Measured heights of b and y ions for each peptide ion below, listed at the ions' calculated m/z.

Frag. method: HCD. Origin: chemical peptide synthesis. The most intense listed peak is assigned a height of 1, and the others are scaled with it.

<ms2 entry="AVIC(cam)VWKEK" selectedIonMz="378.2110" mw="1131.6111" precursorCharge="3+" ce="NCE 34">
<masses>147.113 171.113 276.155 284.197 345.203 404.250 425.218 444.228 481.760 543.296 590.330 689.398 849.429 962.513</masses>
<heights>0.26 0.30 0.43 0.02 0.02 0.75 0.35 0.30 0.09 0.22 1.00 0.69 0.94 0.03</heights>
<ann>"y1" "b2" "y2" "b3" "y5^2" "y3" "y6^2" "b4" "y7^2" "b5" "y4" "y5" "y6" "y7"</ann>
</ms2>

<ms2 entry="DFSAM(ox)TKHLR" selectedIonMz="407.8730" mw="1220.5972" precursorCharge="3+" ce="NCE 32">
<masses>175.119 213.135 263.103 277.182 288.203 327.706 401.224 425.262 436.742 480.258 553.357 553.792 654.405 801.440</masses>
<heights>0.45 0.11 0.14 0.05 0.32 0.11 0.44 0.88 0.40 1.00 0.34 0.03 0.55 0.10</heights>
<ann>"y1" "y3^2" "b2" "y4^2" "y2" "y5^2" "y6^2" "y3" "y7^2" "y8^2" "y4" "y9^2" "y5" "y6"</ann>
</ms2>

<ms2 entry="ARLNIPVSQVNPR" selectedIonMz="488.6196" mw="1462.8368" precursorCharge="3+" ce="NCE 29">
<masses>228.140 272.172 284.682 307.174 333.208 350.690 382.742 386.215 426.259 448.751 455.272 485.283 568.357 613.342 700.374 764.478 799.442 851.510 896.495 979.568</masses>
<heights>0.02 0.09 0.04 0.01 0.39 0.05 0.04 0.20 0.03 0.22 0.27 0.34 1.00 0.18 0.88 0.18 0.14 0.03 0.11 0.04</heights>
<ann>"b4^2" "y2" "b5^2" "y5^2" "b6^2" "y6^2" "b7^2" "y3" "b8^2" "y8^2" "b4" "y4" "b5" "y5" "y6" "b7" "y7" "b8" "y8" "b9"</ann>
</ms2>

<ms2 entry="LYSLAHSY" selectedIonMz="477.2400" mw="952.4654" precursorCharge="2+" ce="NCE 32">
<masses>182.081 269.113 277.155 364.187 406.172 420.698 477.209 590.293 677.325 840.389</masses>
<heights>0.09 0.10 0.33 0.09 0.90 0.01 0.34 0.14 1.00 0.28</heights>
<ann>"y1" "y2" "b2" "b3" "y3" "y7^2" "y4" "y5" "y6" "y7"</ann>
</ms2>

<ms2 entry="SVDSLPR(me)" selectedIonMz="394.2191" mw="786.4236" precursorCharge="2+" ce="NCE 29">
<masses>187.108 189.135 286.187 302.135 399.271 486.303 601.330</masses>
<heights>0.18 0.14 0.12 0.03 0.04 0.32 1.00</heights>
<ann>"b2" "y1" "y2" "b3" "y3" "y4" "y5"</ann>
</ms2>

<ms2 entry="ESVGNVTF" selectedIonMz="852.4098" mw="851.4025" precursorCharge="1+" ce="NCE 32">
<masses>166.086 217.082 267.134 316.150 373.172 487.215 586.283 687.331</masses>
<heights>0.29 1.00 0.84 0.35 0.16 0.15 0.20 0.14</heights>
<ann>"y1" "b2" "y2" "b3" "b4" "b5" "b6" "b7"</ann>
</ms2>

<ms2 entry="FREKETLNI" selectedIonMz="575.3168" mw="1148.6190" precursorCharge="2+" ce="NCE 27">
<masses>132.102 246.145 304.177 359.229 396.206 433.219 452.748 460.277 509.769 561.314 690.357 791.405 904.489 1018.532</masses>
<heights>0.12 0.65 0.08 0.04 0.07 0.06 0.42 0.06 0.62 0.17 0.25 0.23 1.00 0.10</heights>
<ann>"y1" "y2" "b2" "y3" "b6^2" "b3" "b7^2" "y4" "b8^2" "b4" "b5" "b6" "b7" "b8"</ann>
</ms2>

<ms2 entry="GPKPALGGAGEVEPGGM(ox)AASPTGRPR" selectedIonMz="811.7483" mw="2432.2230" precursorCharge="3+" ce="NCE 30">
<masses>155.081 175.119 283.176 451.266 564.350 635.820 749.875 842.907 906.937 935.447 991.989 1027.508 1076.034 1140.082 1163.605 1270.632</masses>
<heights>0.20 0.02 0.25 0.03 0.09 0.13 0.05 0.04 0.05 0.28 0.07 0.06 1.00 0.05 0.04 0.02</heights>
<ann>"b2" "y1" "b3" "b5" "b6" "y13^2" "y15^2" "y17^2" "y19^2" "y20^2" "y21^2" "y22^2" "y23^2" "y24^2" "b13" "y13"</ann>
</ms2>

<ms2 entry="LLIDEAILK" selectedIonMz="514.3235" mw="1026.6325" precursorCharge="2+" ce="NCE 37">
<masses>147.113 227.175 260.197 340.259 373.281 444.318 455.286 573.361 655.366 688.388 801.472 914.556</masses>
<heights>0.29 1.00 0.77 0.02 0.32 0.27 0.02 0.34 0.09 0.61 0.78 0.16</heights>
<ann>"y1" "b2" "y2" "b3" "y3" "y4" "b4" "y5" "b6" "y6" "y7" "y8"</ann>
</ms2>

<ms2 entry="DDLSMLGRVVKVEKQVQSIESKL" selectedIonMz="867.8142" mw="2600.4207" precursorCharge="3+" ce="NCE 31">
<masses>132.102 231.061 260.197 344.145 347.229 431.177 444.716 476.271 562.218 580.338 589.356 644.859 657.366 676.388 694.393 721.887 758.441 785.935 804.446 849.964 857.509 888.424 899.498 903.515 963.527 1007.044 1020.612 1031.573 1063.586 1086.133 1086.561 1128.107 1129.649 1159.668 1171.623 1214.656 1288.711 1313.725 1387.779 1442.767</masses>
<heights>0.07 0.21 0.50 0.21 0.64 0.21 0.07 0.29 0.07 0.14 0.11 0.07 0.36 0.25 0.11 0.29 0.11 0.50 0.14 0.36 0.04 0.11 0.50 0.21 0.43 0.32 0.14 0.25 0.39 0.11 0.46 1.00 0.21 0.18 0.54 0.18 0.11 0.11 0.04 0.07</heights>
<ann>"y1" "b2" "y2" "b3" "y3" "b4" "b8^2" "y4" "b5" "y10^2" "y5" "y11^2" "b12^2" "y6" "y12^2" "b13^2" "y13^2" "b14^2" "y7" "b15^2" "y15^2" "b8" "b16^2" "y8" "b17^2" "b18^2" "y18^2" "y9" "b19^2" "y19^2" "b10" "b20^2" "y20^2" "y10" "b21^2" "b11" "y11" "b12" "y12" "b13"</ann>
</ms2>